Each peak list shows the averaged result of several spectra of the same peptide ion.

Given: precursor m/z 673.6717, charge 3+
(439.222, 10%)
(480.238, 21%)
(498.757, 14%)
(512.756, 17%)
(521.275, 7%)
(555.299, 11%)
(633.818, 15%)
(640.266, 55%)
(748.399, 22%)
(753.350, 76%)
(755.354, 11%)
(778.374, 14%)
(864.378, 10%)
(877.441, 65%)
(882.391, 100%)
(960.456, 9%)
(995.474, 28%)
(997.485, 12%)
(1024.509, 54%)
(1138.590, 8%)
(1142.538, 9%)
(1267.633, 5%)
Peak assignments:
y7: 882.391
y6: 753.350
b9: 877.441
y5: 640.266
b10: 1024.509
y8: 995.474
b8: 748.399
y4: 480.238
b10++: 512.756
b12++: 633.818
y7-H2O: 864.378
b9++: 439.222
y9: 1142.538
y17++: 960.456
b5: 521.275
Proposed sequence: VGNLHGGIEFLELC[Carbamidomethyl]GFEK
ID confidence: near certain
Calculated mass: 2017.9931 Da
Share of listed intensity explained: 87%
Backbone bonds with an ion: 9 of 17

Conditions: The sample material stems from Zea mays. The fragments were produced by CID.